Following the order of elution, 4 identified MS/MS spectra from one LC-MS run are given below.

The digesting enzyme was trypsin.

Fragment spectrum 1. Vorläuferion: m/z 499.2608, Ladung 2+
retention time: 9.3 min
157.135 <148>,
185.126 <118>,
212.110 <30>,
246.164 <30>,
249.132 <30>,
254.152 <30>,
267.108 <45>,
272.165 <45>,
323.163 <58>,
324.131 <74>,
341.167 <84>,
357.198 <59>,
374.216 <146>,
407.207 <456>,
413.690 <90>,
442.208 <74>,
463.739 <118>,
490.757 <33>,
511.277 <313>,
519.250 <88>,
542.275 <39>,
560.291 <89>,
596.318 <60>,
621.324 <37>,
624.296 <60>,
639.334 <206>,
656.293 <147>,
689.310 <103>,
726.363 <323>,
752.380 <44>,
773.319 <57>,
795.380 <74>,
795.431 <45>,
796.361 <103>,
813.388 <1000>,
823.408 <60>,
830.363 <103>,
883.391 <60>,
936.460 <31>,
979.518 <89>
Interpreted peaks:
- y3 +QAR, 374.216
- y4 +H, 511.277
- y5 +Q, 639.334
- y6 +S, 726.363
- y7 +S, 813.388
- y7²⁺, 407.207
- y8²⁺ +L, 463.739
- b2 +AL, 185.126
- b3 +S, 272.165
- b7, 752.380
- b8 +A, 823.408
- y7-H2O, 795.380
- y7-NH3, 796.361
- b3-H2O, 254.152
- a2, 157.135
- parent-NH3²⁺, 490.757
Likeliest peptide: ALSSQHQAR
ID confidence: 0.99
Lower-ranked matches: -

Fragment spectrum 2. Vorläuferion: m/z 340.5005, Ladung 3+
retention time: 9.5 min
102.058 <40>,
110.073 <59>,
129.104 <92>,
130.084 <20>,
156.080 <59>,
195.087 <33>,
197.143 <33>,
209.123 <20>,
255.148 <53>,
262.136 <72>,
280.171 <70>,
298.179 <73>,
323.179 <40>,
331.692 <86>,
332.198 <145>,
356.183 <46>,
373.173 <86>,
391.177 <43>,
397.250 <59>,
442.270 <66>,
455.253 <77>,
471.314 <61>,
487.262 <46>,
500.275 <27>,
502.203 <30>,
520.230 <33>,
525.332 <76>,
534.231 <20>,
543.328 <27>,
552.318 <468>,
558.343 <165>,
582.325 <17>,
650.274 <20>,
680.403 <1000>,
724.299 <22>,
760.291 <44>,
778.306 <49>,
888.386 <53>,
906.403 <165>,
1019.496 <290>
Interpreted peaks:
- y2 +DK, 262.136
- y3 +E, 391.177
- y4 +E, 520.230
- y6 +EE, 778.306
- y7 +K, 906.403
- b4, 500.275
- y1-NH3, 130.084
- y3-H2O, 373.173
- y6-H2O, 760.291
- y7-H2O, 888.386
Likeliest peptide: LKEEEEDK
ID confidence: 0.99
Lower-ranked matches: -

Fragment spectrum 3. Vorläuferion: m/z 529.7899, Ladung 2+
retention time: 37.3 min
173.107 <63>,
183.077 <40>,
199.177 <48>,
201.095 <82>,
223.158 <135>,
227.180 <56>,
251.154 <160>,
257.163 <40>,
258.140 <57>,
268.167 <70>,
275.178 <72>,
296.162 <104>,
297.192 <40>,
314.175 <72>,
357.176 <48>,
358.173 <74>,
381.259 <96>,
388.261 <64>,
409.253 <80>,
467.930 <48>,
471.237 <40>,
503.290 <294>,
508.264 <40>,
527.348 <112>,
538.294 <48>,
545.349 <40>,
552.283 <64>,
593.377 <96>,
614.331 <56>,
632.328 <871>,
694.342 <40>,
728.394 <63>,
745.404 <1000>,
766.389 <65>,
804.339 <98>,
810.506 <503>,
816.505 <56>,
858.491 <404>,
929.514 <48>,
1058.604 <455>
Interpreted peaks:
- y3 +LQK, 388.261
- y4 +D, 503.290
- y5 +E, 632.328
- y6 +L, 745.404
- y7 +I, 858.491
- y8 +A, 929.514
- b3 +EAI, 314.175
- y2-H2O, 257.163
- y2-NH3, 258.140
- y6-NH3, 728.394
- b2-H2O, 183.077
- b3-H2O, 296.162
- b4-H2O, 409.253
- b5-H2O, 538.294
- b7-H2O, 766.389
- internal DLQ, 357.176
Likeliest peptide: EAILEDLQK
ID confidence: 0.99
Lower-ranked matches: -

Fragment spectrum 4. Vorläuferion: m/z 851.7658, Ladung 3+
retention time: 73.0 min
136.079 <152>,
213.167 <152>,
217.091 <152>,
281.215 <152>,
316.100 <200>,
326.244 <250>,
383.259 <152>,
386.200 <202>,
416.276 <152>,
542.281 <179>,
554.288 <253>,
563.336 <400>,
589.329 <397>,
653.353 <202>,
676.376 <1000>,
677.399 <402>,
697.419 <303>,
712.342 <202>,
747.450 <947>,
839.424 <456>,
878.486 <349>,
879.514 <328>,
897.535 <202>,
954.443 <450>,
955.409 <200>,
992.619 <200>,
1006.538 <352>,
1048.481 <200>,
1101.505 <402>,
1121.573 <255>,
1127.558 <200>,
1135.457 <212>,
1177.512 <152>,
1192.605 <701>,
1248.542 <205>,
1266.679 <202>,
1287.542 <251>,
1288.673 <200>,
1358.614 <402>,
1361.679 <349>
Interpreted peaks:
- y4, 563.336
- y6 +AL, 747.450
- y7 +M, 878.486
- y8 +Q, 1006.538
- y9 +D, 1121.573
- y10 +A, 1192.605
- y11²⁺ +I, 653.353
- b9, 1048.481
- b12 +EAI, 1361.679
- y11-NH3, 1288.673
Likeliest peptide: FSDDINKIDEAIADQMALFLQR
ID confidence: 0.90
Lower-ranked matches: -